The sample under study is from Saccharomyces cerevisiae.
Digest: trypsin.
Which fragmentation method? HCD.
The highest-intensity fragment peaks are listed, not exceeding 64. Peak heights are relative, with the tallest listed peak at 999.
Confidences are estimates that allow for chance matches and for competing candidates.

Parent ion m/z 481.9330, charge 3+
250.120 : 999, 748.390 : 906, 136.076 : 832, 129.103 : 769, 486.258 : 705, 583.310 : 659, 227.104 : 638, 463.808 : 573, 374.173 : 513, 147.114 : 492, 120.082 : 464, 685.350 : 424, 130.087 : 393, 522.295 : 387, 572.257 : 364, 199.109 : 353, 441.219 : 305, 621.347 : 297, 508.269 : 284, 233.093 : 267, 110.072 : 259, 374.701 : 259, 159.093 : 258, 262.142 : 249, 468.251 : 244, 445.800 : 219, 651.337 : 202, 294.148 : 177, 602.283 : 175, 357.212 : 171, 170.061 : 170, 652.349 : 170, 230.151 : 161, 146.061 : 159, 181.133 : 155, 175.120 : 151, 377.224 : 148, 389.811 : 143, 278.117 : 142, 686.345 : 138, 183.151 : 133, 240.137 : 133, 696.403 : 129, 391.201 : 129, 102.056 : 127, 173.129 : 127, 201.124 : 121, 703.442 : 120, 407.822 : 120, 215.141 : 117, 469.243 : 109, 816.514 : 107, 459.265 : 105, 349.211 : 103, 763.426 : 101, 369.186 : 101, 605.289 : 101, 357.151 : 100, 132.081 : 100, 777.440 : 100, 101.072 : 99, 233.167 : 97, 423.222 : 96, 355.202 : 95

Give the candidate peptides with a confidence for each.
KEVEPIPEFIDK, probability 99%

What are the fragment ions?
102.056 imm. E
120.082 imm. F
129.103 y1-18
130.087 y1-17
147.114 y1
230.151 a2
240.137 b2-18
262.142 y2
357.212 b3
374.173 internal PEF
374.701 y6^2
468.251 b4-18
486.258 b4
522.295 y4
583.310 b5
602.283 internal PEFID
651.337 y5
696.403 b6
748.390 y6

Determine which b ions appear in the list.
b3, b4, b5 and b6.

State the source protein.
Valine--tRNA ligase, mitochondrial (VAS1, P07806), residues 117 to 128.

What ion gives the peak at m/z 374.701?
That peak, m/z 374.701, is y6^2: the last 6 residues (PEFIDK), charge 2+.

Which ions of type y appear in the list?
y1, y2, y4, y5 and y6.